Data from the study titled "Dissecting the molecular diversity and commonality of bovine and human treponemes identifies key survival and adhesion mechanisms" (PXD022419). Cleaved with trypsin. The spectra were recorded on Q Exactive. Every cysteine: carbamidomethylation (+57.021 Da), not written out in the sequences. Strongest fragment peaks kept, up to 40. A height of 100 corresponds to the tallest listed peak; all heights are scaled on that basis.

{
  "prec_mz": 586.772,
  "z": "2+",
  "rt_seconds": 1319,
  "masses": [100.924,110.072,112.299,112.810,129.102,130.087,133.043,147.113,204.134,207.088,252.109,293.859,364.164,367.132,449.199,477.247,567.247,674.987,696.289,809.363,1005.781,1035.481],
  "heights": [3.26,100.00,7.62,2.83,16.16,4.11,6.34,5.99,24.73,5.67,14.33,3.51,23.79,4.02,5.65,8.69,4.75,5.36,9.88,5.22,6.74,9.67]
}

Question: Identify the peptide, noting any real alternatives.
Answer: HNDTVELCGK
Posterior probability: 0.99

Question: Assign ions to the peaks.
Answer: imm. H = 110.072, y2 = 204.134, y3 = 364.164, y1-H2O = 129.102, b2 = 252.109, b6 = 696.289, y9 = 1035.481, y4 = 477.247, imm. C(cam) = 133.043, y1 = 147.113, b7 = 809.363, b5 = 567.247, y1-NH3 = 130.087, b3 = 367.132

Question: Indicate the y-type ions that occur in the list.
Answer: y1, y2, y3, y4 and y9.

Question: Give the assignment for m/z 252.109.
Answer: m/z 252.109 is b2: the first 2 residues (HN), charge 1+.

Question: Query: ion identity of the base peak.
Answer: You are looking at imm. H at m/z 110.072, which corresponds to the immonium ion of histidine.

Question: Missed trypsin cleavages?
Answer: None present.